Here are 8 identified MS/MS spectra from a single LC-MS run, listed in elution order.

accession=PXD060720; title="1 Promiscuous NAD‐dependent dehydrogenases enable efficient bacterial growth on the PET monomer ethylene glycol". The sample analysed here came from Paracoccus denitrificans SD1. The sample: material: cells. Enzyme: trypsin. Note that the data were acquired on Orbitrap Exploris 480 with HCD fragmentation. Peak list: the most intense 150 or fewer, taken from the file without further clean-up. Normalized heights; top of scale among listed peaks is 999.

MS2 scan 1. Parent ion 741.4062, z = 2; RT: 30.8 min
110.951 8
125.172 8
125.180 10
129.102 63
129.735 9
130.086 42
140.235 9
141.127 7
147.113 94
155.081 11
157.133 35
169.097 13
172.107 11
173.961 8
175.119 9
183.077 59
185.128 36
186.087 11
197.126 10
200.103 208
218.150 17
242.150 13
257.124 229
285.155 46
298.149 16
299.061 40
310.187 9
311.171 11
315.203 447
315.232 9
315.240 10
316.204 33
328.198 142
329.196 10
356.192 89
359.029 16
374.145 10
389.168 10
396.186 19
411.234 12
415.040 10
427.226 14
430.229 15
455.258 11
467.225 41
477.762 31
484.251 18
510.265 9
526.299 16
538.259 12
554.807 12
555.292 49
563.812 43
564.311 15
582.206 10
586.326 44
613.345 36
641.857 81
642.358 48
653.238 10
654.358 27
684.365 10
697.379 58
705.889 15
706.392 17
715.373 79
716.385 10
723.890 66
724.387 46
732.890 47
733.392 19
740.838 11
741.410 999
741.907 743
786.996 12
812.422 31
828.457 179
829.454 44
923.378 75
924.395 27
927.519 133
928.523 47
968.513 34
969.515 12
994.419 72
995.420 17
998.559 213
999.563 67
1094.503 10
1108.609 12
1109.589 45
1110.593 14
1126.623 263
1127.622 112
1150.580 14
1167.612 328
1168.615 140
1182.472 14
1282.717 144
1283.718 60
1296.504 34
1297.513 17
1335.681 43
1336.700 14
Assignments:
  147.11 y1+
  218.15 y2+
  315.20 y3+
  430.23 y4+
  586.33 y5+
  715.37 y6+
  828.46 y7+
  927.52 y8+
  998.56 y9+
  1126.62 y10+
  563.81 y10++
  613.35 y11++
  1282.72 y12+
  641.86 y12++
  705.89 y13++
  200.10 b2+
  257.12 b3+
  356.19 b4+
  484.25 b5+
  555.29 b6+
  654.36 b7+
  1167.61 b11+
  129.10 y1-H2O+
  130.09 y1-NH3+
  455.26 y8-H2O++
  1108.61 y10-H2O+
  1109.59 y10-NH3+
  554.81 y10-H2O++
  697.38 y13-NH3++
  183.08 b2-NH3+
  467.23 b5-NH3+
  538.26 b6-NH3+
  1150.58 b11-NH3+
  172.11 a2+
  328.20 a4+
  732.89 precursor-NH3++
  741.41 precursor++
  169.10 PA internal
  186.09 QG internal
  285.16 QGV internal
  316.20 y3+ isotope
  564.31 y10++ isotope
  642.36 y12++ isotope
  706.39 y13++ isotope
  733.39 precursor-NH3++ isotope
  741.91 precursor++ isotope
  829.45 y7+ isotope
  928.52 y8+ isotope
  999.56 y9+ isotope
  1110.59 y10-NH3+ isotope
  1127.62 y10+ isotope
  1168.62 b11+ isotope
  1283.72 y12+ isotope
Likeliest peptide: AQGVQAVIERDPAK - 0.99
Calculated monoisotopic mass: 1480.7998 Da | Mass error: -1.3 ppm

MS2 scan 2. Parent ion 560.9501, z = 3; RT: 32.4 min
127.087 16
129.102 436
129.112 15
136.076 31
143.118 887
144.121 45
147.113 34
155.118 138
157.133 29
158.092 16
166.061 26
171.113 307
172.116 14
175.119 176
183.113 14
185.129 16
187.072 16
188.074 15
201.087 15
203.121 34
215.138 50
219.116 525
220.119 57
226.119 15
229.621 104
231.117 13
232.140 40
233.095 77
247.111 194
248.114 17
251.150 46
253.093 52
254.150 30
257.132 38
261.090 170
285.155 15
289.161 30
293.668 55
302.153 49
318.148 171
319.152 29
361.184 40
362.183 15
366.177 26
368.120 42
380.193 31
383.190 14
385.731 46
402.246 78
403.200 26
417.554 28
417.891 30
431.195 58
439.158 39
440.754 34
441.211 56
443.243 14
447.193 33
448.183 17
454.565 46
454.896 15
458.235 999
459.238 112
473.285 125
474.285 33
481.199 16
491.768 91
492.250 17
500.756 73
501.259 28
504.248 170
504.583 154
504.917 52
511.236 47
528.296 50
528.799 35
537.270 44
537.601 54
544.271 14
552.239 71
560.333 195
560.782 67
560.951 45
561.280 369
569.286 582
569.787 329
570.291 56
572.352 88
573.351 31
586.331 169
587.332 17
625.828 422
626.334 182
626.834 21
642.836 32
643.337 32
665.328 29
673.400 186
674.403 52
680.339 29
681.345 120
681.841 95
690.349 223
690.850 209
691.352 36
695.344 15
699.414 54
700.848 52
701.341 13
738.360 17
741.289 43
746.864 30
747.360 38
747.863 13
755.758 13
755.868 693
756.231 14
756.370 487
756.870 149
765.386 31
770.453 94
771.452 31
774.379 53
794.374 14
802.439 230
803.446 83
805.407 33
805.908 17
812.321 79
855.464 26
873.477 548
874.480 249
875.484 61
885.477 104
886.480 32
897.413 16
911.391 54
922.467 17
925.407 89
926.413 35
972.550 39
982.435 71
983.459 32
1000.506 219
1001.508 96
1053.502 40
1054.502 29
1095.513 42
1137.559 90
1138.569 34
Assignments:
  175.12 y1+
  361.18 y3+
  458.24 y4+
  229.62 y4++
  586.33 y5+
  293.67 y5++
  699.41 y6+
  770.45 y7+
  385.73 y7++
  885.48 y8+
  443.24 y8++
  1000.51 y9+
  500.76 y9++
  1137.56 y10+
  569.29 y10++
  625.83 y11++
  690.35 y12++
  755.87 y13++
  504.25 y13+++
  805.41 y14++
  537.27 y14+++
  171.11 b2+
  302.15 b3+
  431.20 b4+
  681.35 b6+
  911.39 b8+
  982.44 b9+
  1095.51 b10+
  158.09 y1-NH3+
  441.21 y4-NH3+
  285.16 y5-NH3++
  746.86 y13-H2O++
  747.36 y13-NH3++
  447.19 b8-H2O++
  680.34 b13-H2O++
  143.12 a2+
  403.20 a4+
  560.95 precursor+++
  157.13 AL-CO internal
  185.13 AL internal
  187.07 DA internal
  203.12 VM-CO internal
  231.12 VM internal
  233.10 ME-CO internal
  251.15 IH internal
  253.09 HD internal
  261.09 ME internal
  362.18 EIH-H2O internal
  366.18 IHD internal
  368.12 HDD internal
  380.19 EIH internal
  439.16 HDDA internal
  511.24 MEIH internal
  129.11 R immonium
  144.12 a2+ isotope
  172.12 b2+ isotope
  459.24 y4+ isotope
  501.26 y9++ isotope
  504.58 y13+++ isotope
  504.92 y13+++ 2nd isotope
  537.60 y14+++ isotope
  569.79 y10++ isotope
  570.29 y10++ 2nd isotope
  587.33 y5+ isotope
  626.33 y11++ isotope
  626.83 y11++ 2nd isotope
  690.85 y12++ isotope
  691.35 y12++ 2nd isotope
  747.86 y13-NH3++ isotope
  756.37 y13++ isotope
  756.87 y13++ 2nd isotope
  771.45 y7+ isotope
  805.91 y14++ isotope
  886.48 y8+ isotope
  1001.51 y9+ isotope
  1138.57 y10+ isotope
Likeliest peptide: AVMEIHDDALKPGER - 0.99
Calculated monoisotopic mass: 1679.8301 Da | Mass error: -1.0 ppm
Further peaks fit a co-eluting peptide: M[Oxidation]VAETVAGLGR (2+), giving y2+ 232.14, b2+ 247.11, b3+ 318.15, y4+ 402.25, y5+ 473.29, y6+ 572.35, y7+ 673.40, y8+ 802.44, y9+ 873.48, y10+ 972.55

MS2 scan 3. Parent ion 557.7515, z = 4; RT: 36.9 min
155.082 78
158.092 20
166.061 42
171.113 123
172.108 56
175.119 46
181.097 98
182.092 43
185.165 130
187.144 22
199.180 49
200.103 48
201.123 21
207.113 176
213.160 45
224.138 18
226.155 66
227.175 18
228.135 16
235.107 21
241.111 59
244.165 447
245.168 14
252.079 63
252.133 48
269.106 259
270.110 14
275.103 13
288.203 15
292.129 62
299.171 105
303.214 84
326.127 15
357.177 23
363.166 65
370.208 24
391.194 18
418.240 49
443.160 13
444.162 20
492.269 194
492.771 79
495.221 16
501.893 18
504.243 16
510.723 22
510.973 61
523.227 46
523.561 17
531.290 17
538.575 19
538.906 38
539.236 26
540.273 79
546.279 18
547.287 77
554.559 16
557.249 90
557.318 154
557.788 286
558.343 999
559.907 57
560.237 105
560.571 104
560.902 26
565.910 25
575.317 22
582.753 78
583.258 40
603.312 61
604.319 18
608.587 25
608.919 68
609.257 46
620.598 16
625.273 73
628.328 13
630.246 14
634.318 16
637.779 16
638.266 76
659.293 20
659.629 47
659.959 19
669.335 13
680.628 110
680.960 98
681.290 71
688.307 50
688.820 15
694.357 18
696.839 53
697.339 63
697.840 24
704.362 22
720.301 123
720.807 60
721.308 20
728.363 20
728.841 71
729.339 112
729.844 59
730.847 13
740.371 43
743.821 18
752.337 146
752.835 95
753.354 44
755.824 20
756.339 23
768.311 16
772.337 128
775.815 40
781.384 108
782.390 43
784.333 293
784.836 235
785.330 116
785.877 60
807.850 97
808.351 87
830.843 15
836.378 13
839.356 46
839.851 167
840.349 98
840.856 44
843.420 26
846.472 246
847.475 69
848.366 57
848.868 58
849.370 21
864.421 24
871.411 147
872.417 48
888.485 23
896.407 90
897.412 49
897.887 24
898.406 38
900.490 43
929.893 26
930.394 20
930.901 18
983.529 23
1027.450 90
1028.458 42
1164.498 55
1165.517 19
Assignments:
  303.21 y2+
  418.24 y3+
  547.29 y4+
  694.36 y5+
  781.38 y6+
  391.19 y6++
  896.41 y7+
  1027.45 y8+
  1164.50 y9+
  582.75 y9++
  720.30 y11++
  755.82 y12++
  784.33 y13++
  523.23 y13+++
  848.37 y14++
  565.91 y14+++
  929.89 y15++
  171.11 b2+
  299.17 b3+
  370.21 b4+
  637.78 y10-H2O++
  638.27 y10-NH3++
  688.31 y11-CH4SO++
  752.34 y13-CH4SO++
  775.82 y13-NH3++
  839.36 y14-H2O++
  839.85 y14-NH3++
  363.17 QAY internal
  523.56 y13+++ isotope
  583.26 y9++ isotope
  720.81 y11++ isotope
  721.31 y11++ 2nd isotope
  752.84 y13-CH4SO++ isotope
  782.39 y6+ isotope
  784.84 y13++ isotope
  840.35 y14-NH3++ isotope
  840.86 y14-NH3++ 2nd isotope
  848.87 y14++ isotope
  849.37 y14++ 2nd isotope
  897.41 y7+ isotope
  930.39 y15++ isotope
  930.90 y15++ 2nd isotope
  1028.46 y8+ isotope
Likeliest peptide: GIQAYQGAM[Oxidation]QHMDSFEDRK - 0.99
Calculated monoisotopic mass: 2226.9786 Da | Mass error: -0.8 ppm
Further peaks fit a co-eluting peptide: MHGGEIFVPK (2+), giving y2+ 244.17, b2+ 269.11, b3+ 326.13, b6+ 625.27, y8+ 846.47, b8+ 871.41, y9+ 983.53

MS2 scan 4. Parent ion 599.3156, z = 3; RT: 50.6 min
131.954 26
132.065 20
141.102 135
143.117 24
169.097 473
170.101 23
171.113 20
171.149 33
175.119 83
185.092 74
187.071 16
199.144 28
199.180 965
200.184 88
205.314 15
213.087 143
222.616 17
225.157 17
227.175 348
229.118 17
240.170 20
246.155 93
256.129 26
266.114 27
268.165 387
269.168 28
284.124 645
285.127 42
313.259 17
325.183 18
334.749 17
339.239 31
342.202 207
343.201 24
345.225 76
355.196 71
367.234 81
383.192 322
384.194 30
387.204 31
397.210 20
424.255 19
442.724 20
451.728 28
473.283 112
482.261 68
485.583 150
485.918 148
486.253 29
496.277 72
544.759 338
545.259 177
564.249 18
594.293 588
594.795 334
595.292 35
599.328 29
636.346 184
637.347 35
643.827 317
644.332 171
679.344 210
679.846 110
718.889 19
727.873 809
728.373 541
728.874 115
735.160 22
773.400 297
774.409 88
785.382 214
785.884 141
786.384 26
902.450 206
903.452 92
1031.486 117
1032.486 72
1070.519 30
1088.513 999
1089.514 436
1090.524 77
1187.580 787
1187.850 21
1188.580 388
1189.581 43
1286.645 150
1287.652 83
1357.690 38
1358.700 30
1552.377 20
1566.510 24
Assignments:
  175.12 y1+
  246.16 y2+
  345.23 y3+
  473.28 y4+
  636.35 y5+
  773.40 y6+
  387.20 y6++
  902.45 y7+
  451.73 y7++
  1031.49 y8+
  1088.51 y9+
  544.76 y9++
  1187.58 y10+
  594.29 y10++
  1286.65 y11+
  643.83 y11++
  1357.69 y12+
  679.34 y12++
  727.87 y13++
  485.58 y13+++
  785.38 y14++
  227.18 b2+
  342.20 b3+
  442.72 y7-H2O++
  199.18 a2+
  141.10 PA-CO internal
  143.12 AV-CO internal
  169.10 PA internal
  171.11 AV internal
  171.15 VV-CO internal
  185.09 DP-CO internal
  187.07 GE internal
  199.14 VV internal
  213.09 DP internal
  229.12 LD internal
  268.17 PAV internal
  284.12 DPA internal
  367.23 PAVV internal
  383.19 DPAV internal
  397.21 LDPA internal
  424.26 PAVVG internal
  170.10 PA internal isotope
  200.18 a2+ isotope
  269.17 PAV internal isotope
  285.13 DPA internal isotope
  343.20 b3+ isotope
  384.19 DPAV internal isotope
  485.92 y13+++ isotope
  486.25 y13+++ 2nd isotope
  545.26 y9++ isotope
  594.80 y10++ isotope
  595.29 y10++ 2nd isotope
  637.35 y5+ isotope
  644.33 y11++ isotope
  679.85 y12++ isotope
  728.37 y13++ isotope
  728.87 y13++ 2nd isotope
  774.41 y6+ isotope
  785.88 y14++ isotope
  786.38 y14++ 2nd isotope
  903.45 y7+ isotope
  1032.49 y8+ isotope
  1089.51 y9+ isotope
  1090.52 y9+ 2nd isotope
  1188.58 y10+ isotope
  1189.58 y10+ 2nd isotope
  1287.65 y11+ isotope
  1358.70 y12+ isotope
Likeliest peptide: ILDPAVVGEEHYQVAR - 0.99
Calculated monoisotopic mass: 1794.9264 Da | Mass error: -0.8 ppm

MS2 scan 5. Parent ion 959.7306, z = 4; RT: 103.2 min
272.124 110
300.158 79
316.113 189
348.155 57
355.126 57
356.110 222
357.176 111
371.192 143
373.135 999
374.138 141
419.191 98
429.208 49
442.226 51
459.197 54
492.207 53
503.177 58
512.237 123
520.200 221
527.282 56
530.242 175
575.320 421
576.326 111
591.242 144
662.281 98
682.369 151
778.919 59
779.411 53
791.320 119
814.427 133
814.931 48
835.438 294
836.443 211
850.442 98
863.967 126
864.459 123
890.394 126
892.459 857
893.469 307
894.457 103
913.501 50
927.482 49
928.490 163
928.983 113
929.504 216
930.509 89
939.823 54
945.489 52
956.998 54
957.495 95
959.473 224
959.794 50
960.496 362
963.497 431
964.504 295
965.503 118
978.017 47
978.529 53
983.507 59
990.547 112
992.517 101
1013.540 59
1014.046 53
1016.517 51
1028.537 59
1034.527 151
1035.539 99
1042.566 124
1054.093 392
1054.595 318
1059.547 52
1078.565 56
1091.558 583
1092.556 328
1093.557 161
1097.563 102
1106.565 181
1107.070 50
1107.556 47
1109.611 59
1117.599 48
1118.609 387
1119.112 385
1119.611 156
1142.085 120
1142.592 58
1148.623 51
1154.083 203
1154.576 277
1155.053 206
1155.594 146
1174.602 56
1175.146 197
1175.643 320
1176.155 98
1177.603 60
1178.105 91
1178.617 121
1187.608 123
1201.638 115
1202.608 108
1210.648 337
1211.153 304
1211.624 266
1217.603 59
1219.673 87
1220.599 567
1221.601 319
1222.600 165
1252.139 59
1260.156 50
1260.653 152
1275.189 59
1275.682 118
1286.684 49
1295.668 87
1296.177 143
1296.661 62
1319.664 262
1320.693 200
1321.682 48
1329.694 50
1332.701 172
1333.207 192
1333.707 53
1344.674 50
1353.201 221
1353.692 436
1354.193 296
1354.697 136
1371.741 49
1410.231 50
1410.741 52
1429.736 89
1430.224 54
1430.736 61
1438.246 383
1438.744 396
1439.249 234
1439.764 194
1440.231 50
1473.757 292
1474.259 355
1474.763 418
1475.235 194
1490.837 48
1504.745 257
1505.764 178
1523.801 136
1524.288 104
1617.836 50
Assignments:
  575.32 y5+
  835.44 y7+
  892.46 y8+
  963.50 y9+
  1034.53 y10+
  1091.56 y11+
  1220.60 y12+
  1319.66 y13+
  1504.75 y15+
  1617.84 y16+
  1028.54 y20++
  1154.08 y23++
  1260.16 y25++
  1295.67 y26++
  1353.20 y27++
  1438.25 y29++
  1473.76 y30++
  373.14 b3+
  520.20 b4+
  591.24 b5+
  662.28 b6+
  791.32 b7+
  890.39 b8+
  945.49 y9-H2O+
  1016.52 y10-H2O+
  1429.74 y14-H2O+
  1286.68 y26-H2O++
  1344.67 y27-NH3++
  355.13 b3-H2O+
  356.11 b3-NH3+
  503.18 b4-NH3+
  492.21 a4+
  272.12 AAE internal
  300.16 AEV internal
  348.16 EFA internal
  357.18 QVE internal
  371.19 AAEV internal
  419.19 EFAA internal
  374.14 b3+ isotope
  576.33 y5+ isotope
  836.44 y7+ isotope
  893.47 y8+ isotope
  964.50 y9+ isotope
  965.50 y9+ 2nd isotope
  1035.54 y10+ isotope
  1092.56 y11+ isotope
  1093.56 y11+ 2nd isotope
  1154.58 y23++ isotope
  1221.60 y12+ isotope
  1222.60 y12+ 2nd isotope
  1296.18 y26++ isotope
  1353.69 y27++ isotope
  1354.19 y27++ 2nd isotope
  1354.70 y27++ 3rd isotope
  1430.74 y14-H2O+ isotope
  1438.74 y29++ isotope
  1439.25 y29++ 2nd isotope
  1474.26 y30++ isotope
  1474.76 y30++ 2nd isotope
Likeliest peptide: DQEFAAEVAGIDAVIGGHSHTLLGQVEGAAGPYPTMVK - 0.99
Calculated monoisotopic mass: 3834.8887 Da | Mass error: +1.2 ppm

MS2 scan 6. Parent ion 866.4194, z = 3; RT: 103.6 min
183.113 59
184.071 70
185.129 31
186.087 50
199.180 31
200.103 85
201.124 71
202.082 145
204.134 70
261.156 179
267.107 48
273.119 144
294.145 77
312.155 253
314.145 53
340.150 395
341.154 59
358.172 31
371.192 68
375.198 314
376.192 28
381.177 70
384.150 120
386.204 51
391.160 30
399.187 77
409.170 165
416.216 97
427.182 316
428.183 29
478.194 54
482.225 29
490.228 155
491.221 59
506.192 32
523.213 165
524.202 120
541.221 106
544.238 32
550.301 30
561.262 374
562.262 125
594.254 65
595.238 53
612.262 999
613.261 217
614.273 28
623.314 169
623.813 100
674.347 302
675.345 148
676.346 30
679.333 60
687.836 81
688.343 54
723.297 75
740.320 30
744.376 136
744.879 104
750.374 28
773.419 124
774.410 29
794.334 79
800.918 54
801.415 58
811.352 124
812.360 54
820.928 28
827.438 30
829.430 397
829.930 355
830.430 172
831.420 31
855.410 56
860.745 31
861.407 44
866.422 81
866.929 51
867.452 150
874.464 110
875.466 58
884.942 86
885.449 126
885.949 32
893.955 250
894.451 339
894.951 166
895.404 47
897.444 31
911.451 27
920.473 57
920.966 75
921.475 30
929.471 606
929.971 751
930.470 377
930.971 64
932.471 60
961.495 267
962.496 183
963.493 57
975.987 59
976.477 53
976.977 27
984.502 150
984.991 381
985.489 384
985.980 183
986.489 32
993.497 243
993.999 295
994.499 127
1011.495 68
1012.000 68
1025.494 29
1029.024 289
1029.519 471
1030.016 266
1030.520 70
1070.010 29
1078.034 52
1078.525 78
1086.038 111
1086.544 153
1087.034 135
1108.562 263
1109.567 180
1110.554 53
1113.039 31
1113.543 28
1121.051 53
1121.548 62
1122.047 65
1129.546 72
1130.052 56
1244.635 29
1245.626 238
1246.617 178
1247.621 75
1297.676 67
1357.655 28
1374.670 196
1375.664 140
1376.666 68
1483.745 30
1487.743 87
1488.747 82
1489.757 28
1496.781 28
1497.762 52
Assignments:
  204.13 y2+
  261.16 y3+
  375.20 y4+
  490.23 y5+
  561.26 y6+
  674.35 y7+
  773.42 y8+
  874.46 y9+
  961.50 y10+
  1108.56 y11+
  1245.63 y12+
  623.31 y12++
  1374.67 y13+
  687.84 y13++
  1487.74 y14+
  744.38 y14++
  800.92 y15++
  829.43 y16++
  893.96 y17++
  929.47 y18++
  993.50 y19++
  1029.02 y20++
  1086.04 y21++
  1129.55 y22++
  340.15 b3+
  427.18 b4+
  541.22 b5+
  612.26 b6+
  740.32 b7+
  811.35 b8+
  358.17 y4-NH3+
  544.24 y6-NH3+
  884.94 y17-H2O++
  920.47 y18-H2O++
  920.97 y18-NH3++
  984.50 y19-H2O++
  984.99 y19-NH3++
  1121.05 y22-NH3++
  409.17 b4-H2O+
  523.21 b5-H2O+
  524.20 b5-NH3+
  594.25 b6-H2O+
  595.24 b6-NH3+
  723.30 b7-NH3+
  794.33 b8-NH3+
  312.16 a3+
  399.19 a4+
  860.75 precursor-NH3+++
  866.42 precursor+++
  183.11 LS-H2O internal
  184.07 SN-H2O internal
  185.13 IA internal
  186.09 NA internal
  200.10 AQ internal
  201.12 LS internal
  202.08 SN internal
  267.11 EH internal
  273.12 SNA internal
  314.15 NAQ internal
  371.19 AEGL internal
  386.20 LSNA internal
  341.15 b3+ isotope
  428.18 b4+ isotope
  562.26 y6+ isotope
  613.26 b6+ isotope
  623.81 y12++ isotope
  675.35 y7+ isotope
  676.35 y7+ 2nd isotope
  688.34 y13++ isotope
  744.88 y14++ isotope
  801.42 y15++ isotope
  812.36 b8+ isotope
  829.93 y16++ isotope
  830.43 y16++ 2nd isotope
  875.47 y9+ isotope
  885.45 y17-H2O++ isotope
  885.95 y17-H2O++ 2nd isotope
  894.45 y17++ isotope
  894.95 y17++ 2nd isotope
  921.48 y18-NH3++ isotope
  929.97 y18++ isotope
  930.47 y18++ 2nd isotope
  930.97 y18++ 3rd isotope
  962.50 y10+ isotope
  963.49 y10+ 2nd isotope
  985.49 y19-NH3++ isotope
  994.00 y19++ isotope
  994.50 y19++ 2nd isotope
  1029.52 y20++ isotope
  1030.02 y20++ 2nd isotope
  1030.52 y20++ 3rd isotope
  1086.54 y21++ isotope
  1109.57 y11+ isotope
  1121.55 y22-NH3++ isotope
  1122.05 y22-NH3++ 2nd isotope
  1130.05 y22++ isotope
  1375.66 y13+ isotope
  1376.67 y13+ 2nd isotope
  1488.75 y14+ isotope
  1489.76 y14+ 2nd isotope
Likeliest peptide: [Gln->pyro-Glu]-QDLSNAQAEGLIEHFSTVIADNGGK - 0.99
Calculated monoisotopic mass: 2596.2405 Da | Mass error: -1.6 ppm

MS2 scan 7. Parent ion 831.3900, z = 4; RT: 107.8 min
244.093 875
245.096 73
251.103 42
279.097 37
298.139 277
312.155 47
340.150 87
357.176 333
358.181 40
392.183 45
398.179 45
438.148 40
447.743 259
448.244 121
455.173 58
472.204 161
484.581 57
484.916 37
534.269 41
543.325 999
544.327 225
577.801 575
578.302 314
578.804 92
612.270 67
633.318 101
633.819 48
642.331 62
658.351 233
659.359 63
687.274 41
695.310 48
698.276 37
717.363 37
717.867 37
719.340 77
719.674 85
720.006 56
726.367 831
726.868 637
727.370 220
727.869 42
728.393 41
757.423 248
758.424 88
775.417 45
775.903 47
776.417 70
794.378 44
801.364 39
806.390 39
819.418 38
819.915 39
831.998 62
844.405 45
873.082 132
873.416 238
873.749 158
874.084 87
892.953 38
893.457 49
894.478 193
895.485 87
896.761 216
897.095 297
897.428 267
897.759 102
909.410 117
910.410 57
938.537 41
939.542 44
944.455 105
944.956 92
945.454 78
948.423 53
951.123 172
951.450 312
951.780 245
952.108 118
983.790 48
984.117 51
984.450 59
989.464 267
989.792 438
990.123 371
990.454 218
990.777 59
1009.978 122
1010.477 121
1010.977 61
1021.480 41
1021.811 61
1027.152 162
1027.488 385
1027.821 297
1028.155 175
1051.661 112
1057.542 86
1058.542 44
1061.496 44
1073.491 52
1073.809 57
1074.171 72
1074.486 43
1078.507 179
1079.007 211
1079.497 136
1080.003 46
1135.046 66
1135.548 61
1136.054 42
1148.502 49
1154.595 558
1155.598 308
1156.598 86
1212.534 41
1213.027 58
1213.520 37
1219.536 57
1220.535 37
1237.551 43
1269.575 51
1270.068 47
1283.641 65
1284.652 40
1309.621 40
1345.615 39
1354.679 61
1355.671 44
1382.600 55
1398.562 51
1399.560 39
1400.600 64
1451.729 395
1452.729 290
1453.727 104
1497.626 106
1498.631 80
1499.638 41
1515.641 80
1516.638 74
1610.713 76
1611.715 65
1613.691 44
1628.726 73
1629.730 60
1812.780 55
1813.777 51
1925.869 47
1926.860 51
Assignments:
  543.33 y5+
  658.35 y6+
  757.42 y7+
  894.48 y8+
  447.74 y8++
  1057.54 y9+
  1154.60 y10+
  577.80 y10++
  1283.64 y11+
  1354.68 y12+
  1451.73 y13+
  726.37 y13++
  484.58 y13+++
  775.90 y14++
  819.42 y15++
  892.95 y16++
  944.46 y17++
  1009.98 y18++
  1078.51 y19++
  719.34 y19+++
  1135.05 y20++
  873.08 y23+++
  896.76 y24+++
  951.12 y25+++
  989.46 y26+++
  1027.15 y27+++
  244.09 b2+
  357.18 b3+
  472.20 b4+
  633.32 y11-H2O++
  717.36 y13-H2O++
  340.15 b3-NH3+
  455.17 b4-NH3+
  251.10 DY-CO internal
  279.10 DY internal
  298.14 PAE internal
  312.16 VDP internal
  392.18 LDY internal
  398.18 PYH internal
  695.31 PAEPYH internal
  245.10 b2+ isotope
  358.18 b3+ isotope
  448.24 y8++ isotope
  484.92 y13+++ isotope
  544.33 y5+ isotope
  578.30 y10++ isotope
  578.80 y10++ 2nd isotope
  633.82 y11-H2O++ isotope
  659.36 y6+ isotope
  717.87 y13-H2O++ isotope
  719.67 y19+++ isotope
  720.01 y19+++ 2nd isotope
  726.87 y13++ isotope
  727.37 y13++ 2nd isotope
  727.87 y13++ 3rd isotope
  758.42 y7+ isotope
  819.92 y15++ isotope
  873.42 y23+++ isotope
  873.75 y23+++ 2nd isotope
  874.08 y23+++ 3rd isotope
  893.46 y16++ isotope
  895.49 y8+ isotope
  897.10 y24+++ isotope
  897.43 y24+++ 2nd isotope
  897.76 y24+++ 3rd isotope
  944.96 y17++ isotope
  945.45 y17++ 2nd isotope
  951.45 y25+++ isotope
  951.78 y25+++ 2nd isotope
  952.11 y25+++ 3rd isotope
  989.79 y26+++ isotope
  990.12 y26+++ 2nd isotope
  990.45 y26+++ 3rd isotope
  1010.48 y18++ isotope
  1010.98 y18++ 2nd isotope
  1027.49 y27+++ isotope
  1027.82 y27+++ 2nd isotope
  1028.16 y27+++ 3rd isotope
  1058.54 y9+ isotope
  1079.01 y19++ isotope
  1135.55 y20++ isotope
  1136.05 y20++ 2nd isotope
  1155.60 y10+ isotope
  1156.60 y10+ 2nd isotope
  1284.65 y11+ isotope
  1355.67 y12+ isotope
  1452.73 y13+ isotope
  1453.73 y13+ 2nd isotope
Likeliest peptide: NELDYASNFLHMCFSVPAEPYHVDPALSR - 0.90

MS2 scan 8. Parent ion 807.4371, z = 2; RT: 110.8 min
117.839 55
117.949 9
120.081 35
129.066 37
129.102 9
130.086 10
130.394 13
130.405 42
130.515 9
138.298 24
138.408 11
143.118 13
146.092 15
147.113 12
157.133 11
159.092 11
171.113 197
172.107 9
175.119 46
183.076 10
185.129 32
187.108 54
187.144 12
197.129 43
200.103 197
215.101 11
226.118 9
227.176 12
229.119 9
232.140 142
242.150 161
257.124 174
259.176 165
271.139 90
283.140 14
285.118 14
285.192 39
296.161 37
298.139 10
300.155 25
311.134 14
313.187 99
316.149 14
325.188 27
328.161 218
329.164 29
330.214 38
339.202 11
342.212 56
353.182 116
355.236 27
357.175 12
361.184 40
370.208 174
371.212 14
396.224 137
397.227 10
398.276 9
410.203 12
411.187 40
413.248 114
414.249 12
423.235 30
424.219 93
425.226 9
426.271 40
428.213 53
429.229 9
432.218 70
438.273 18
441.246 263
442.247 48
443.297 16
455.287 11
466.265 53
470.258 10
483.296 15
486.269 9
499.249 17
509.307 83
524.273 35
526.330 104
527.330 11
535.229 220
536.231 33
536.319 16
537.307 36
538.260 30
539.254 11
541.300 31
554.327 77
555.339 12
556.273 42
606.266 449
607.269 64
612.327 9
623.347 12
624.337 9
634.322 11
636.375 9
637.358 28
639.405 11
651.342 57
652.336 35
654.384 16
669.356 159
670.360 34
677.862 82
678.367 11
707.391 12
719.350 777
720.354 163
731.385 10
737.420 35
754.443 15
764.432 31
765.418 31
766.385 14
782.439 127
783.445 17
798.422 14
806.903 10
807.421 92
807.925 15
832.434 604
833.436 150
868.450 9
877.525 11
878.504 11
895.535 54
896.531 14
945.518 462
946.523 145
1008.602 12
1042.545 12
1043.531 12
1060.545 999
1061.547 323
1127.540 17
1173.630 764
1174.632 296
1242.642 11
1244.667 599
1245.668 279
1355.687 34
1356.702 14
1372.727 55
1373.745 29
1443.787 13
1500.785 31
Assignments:
  175.12 y1+
  232.14 y2+
  361.18 y3+
  432.22 y4+
  535.23 y5+
  606.27 y6+
  719.35 y7+
  832.43 y8+
  945.52 y9+
  1060.55 y10+
  1173.63 y11+
  1244.67 y12+
  1372.73 y13+
  1500.79 y15+
  171.11 b2+
  242.15 b3+
  370.21 b4+
  441.25 b5+
  554.33 b6+
  669.36 b7+
  782.44 b8+
  1008.60 b10+
  1355.69 y13-NH3+
  677.86 y13-H2O++
  353.18 b4-NH3+
  423.24 b5-H2O+
  424.22 b5-NH3+
  536.32 b6-H2O+
  537.31 b6-NH3+
  651.34 b7-H2O+
  764.43 b8-H2O+
  765.42 b8-NH3+
  878.50 b9-NH3+
  143.12 a2+
  342.21 a4+
  413.25 a5+
  754.44 a8+
  129.07 GA internal
  157.13 AL-CO internal
  172.11 AQ-CO internal
  185.13 AL internal
  200.10 AQ internal
  227.18 LI internal
  229.12 LD internal
  257.12 GAQ internal
  271.14 AQA internal
  300.16 ALD internal
  313.19 QAL internal
  328.16 GAQA internal
  428.21 QALD internal
  455.29 LDLI internal
  329.16 GAQA internal isotope
  371.21 b4+ isotope
  414.25 a5+ isotope
  425.23 b5-NH3+ isotope
  442.25 b5+ isotope
  536.23 y5+ isotope
  607.27 y6+ isotope
  670.36 b7+ isotope
  678.37 y13-H2O++ isotope
  720.35 y7+ isotope
  783.45 b8+ isotope
  833.44 y8+ isotope
  946.52 y9+ isotope
  1061.55 y10+ isotope
  1174.63 y11+ isotope
  1245.67 y12+ isotope
  1356.70 y13-NH3+ isotope
Likeliest peptide: LGAQALDLILACAEGR - 0.90